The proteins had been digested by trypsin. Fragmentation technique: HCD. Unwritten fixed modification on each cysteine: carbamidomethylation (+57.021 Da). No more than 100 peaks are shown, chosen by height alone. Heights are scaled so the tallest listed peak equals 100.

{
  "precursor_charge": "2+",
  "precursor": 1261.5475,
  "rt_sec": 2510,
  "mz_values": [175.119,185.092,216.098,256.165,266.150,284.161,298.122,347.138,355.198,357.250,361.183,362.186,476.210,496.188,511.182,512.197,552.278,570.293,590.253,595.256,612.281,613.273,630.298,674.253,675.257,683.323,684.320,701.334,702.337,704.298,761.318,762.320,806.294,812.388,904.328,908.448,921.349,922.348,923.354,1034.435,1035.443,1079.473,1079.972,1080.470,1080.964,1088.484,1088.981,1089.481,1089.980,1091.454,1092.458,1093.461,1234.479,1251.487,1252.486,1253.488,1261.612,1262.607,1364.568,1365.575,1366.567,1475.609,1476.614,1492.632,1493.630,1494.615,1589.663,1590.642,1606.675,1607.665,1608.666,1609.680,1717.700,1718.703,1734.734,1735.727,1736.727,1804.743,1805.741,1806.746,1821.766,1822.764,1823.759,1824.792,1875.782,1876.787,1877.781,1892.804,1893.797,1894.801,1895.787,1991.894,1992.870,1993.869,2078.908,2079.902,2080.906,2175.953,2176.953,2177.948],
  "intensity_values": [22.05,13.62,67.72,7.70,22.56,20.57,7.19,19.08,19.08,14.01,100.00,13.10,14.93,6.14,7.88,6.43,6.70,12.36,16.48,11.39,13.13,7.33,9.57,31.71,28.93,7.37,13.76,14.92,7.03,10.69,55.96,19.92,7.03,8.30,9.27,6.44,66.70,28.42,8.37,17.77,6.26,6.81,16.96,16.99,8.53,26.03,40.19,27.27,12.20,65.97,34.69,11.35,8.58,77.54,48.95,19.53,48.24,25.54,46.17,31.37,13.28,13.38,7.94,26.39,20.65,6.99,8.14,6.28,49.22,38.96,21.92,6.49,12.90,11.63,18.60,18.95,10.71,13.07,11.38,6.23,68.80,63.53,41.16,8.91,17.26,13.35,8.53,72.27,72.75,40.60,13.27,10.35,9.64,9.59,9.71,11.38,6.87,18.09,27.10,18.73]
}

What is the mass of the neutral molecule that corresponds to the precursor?
2521.080 Da, found by subtracting 1.00728 from the m/z and multiplying the difference by 2.

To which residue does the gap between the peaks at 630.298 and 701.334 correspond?
Gap of 71.036 observed, consistent with residue mass 71.037 for alanine (A).

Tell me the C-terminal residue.
The residue is arginine (R).

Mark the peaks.
y1 at 175.119, y3 at 361.183, y4 at 476.210, y5 at 590.253, y6 at 704.298, y7 at 761.318, y8 at 921.349, y9 at 1034.435, y10 at 1091.454, y11 at 1251.487, y12 at 1364.568, y13 at 1492.632, y14 at 1606.675, y15 at 1734.734, y16 at 1821.766, y17 at 1892.804, y19 at 2078.908, y20 at 2175.953, y20++ at 1088.484, b2 at 216.098, b3 at 347.138, b6 at 630.298, b7 at 701.334, y8-NH3 at 904.328, y13-NH3 at 1475.609, y15-NH3 at 1717.700, y16-NH3 at 1804.743, y17-NH3 at 1875.782, y20-H2O++ at 1079.473, y20-NH3++ at 1079.972, b6-H2O at 612.281, b7-H2O at 683.323, int(PS) at 185.092, int(PSV-H2O) at 266.150, int(PSV) at 284.161, int(PSVA) at 355.198, int(PSVASQ) at 570.293, y3 isotope at 362.186, b7 isotope at 702.337, y7 isotope at 762.320, y8 isotope at 922.348, y8 2nd isotope at 923.354, y9 isotope at 1035.443, y20-NH3++ isotope at 1080.470, y20-NH3++ 2nd isotope at 1080.964, y20++ isotope at 1088.981, y20++ 2nd isotope at 1089.481, y20++ 3rd isotope at 1089.980, y10 isotope at 1092.458, y10 2nd isotope at 1093.461, y11 isotope at 1252.486, y11 2nd isotope at 1253.488, y12 isotope at 1365.575, y12 2nd isotope at 1366.567, y13-NH3 isotope at 1476.614, y13 isotope at 1493.630, y14 isotope at 1607.665, y14 2nd isotope at 1608.666, y14 3rd isotope at 1609.680, y15-NH3 isotope at 1718.703, y15 isotope at 1735.727, y15 2nd isotope at 1736.727, y16-NH3 isotope at 1805.741, y16-NH3 2nd isotope at 1806.746, y16 isotope at 1822.764, y16 2nd isotope at 1823.759, y17-NH3 isotope at 1876.787, y17-NH3 2nd isotope at 1877.781, y17 isotope at 1893.797, y17 2nd isotope at 1894.801, y19 isotope at 2079.902, y19 2nd isotope at 2080.906, y20 isotope at 2176.953, y20 2nd isotope at 2177.948

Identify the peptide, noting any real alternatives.
TNMPSVASQNQLCGLCGNNDGER
Posterior probability: 99%

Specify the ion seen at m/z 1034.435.
Assignment for m/z 1034.435: y9, i.e. the last 9 residues (LCGNNDGER), charge 1+.

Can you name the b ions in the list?
b2, b3, b6 and b7.

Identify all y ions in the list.
y1, y3, y4, y5, y6, y7, y8, y9, y10, y11, y12, y13, y14, y15, y16, y17, y19 and y20.